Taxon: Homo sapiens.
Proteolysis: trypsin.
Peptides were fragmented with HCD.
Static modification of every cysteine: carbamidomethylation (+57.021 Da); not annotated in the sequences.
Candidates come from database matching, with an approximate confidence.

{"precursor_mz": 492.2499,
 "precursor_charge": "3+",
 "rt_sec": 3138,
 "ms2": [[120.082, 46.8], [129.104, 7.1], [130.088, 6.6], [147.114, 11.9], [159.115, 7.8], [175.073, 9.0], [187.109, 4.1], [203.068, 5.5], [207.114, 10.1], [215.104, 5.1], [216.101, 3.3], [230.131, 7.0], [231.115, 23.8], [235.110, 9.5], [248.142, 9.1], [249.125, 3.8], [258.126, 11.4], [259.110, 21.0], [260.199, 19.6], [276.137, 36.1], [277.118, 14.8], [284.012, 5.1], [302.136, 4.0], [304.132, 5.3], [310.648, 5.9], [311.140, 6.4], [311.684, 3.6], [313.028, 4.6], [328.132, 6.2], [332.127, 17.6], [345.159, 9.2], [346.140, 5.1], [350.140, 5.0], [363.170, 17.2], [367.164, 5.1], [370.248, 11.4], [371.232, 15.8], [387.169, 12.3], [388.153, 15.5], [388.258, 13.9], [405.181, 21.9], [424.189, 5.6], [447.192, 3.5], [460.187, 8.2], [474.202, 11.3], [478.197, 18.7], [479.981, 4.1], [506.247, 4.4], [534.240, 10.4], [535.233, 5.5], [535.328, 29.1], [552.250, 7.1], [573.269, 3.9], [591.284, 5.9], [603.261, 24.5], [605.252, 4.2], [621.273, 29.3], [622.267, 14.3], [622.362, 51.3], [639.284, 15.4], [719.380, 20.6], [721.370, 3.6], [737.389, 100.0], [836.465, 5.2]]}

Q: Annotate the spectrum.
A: 147.11 = y1 +K | 260.20 = y2 +I | 388.26 = y3 +Q | 535.33 = y4 +F | 622.36 = y5 +S | 311.68 = y5++ | 737.39 = y6 +D | 836.47 = y7 +V | 276.14 = b2 +QF | 405.18 = b3 +E | 552.25 = b4 +F | 639.28 = b5 +S | 129.10 = y1-H2O | 130.09 = y1-NH3 | 370.25 = y3-H2O | 371.23 = y3-NH3 | 719.38 = y6-H2O | 258.13 = b2-H2O | 259.11 = b2-NH3 | 387.17 = b3-H2O | 388.15 = b3-NH3 | 534.24 = b4-H2O | 621.27 = b5-H2O | 248.14 = a2 | 159.12 = internal SV-CO | 175.07 = internal DS-CO | 187.11 = internal SV | 203.07 = internal DS | 207.11 = internal FS-CO | 215.10 = internal VD | 235.11 = internal FS | 302.14 = internal SVD | 332.13 = internal DSF-H2O | 345.16 = internal SFQ-H2O | 350.14 = internal DSF | 363.17 = internal SFQ | 424.19 = internal FEF | 478.20 = internal DSFQ | 120.08 = immonium F

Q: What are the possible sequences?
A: QFEFSVDSFQIK 99%

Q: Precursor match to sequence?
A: The calculated m/z comes out at 492.2453, for an error of +9.4 ppm.

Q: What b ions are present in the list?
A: b2, b3, b4 and b5.

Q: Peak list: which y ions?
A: y1, y2, y3, y4, y5, y6 and y7.

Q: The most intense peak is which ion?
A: The m/z 737.389 peak is y6, meaning the last 6 residues (DSFQIK), charge 1+.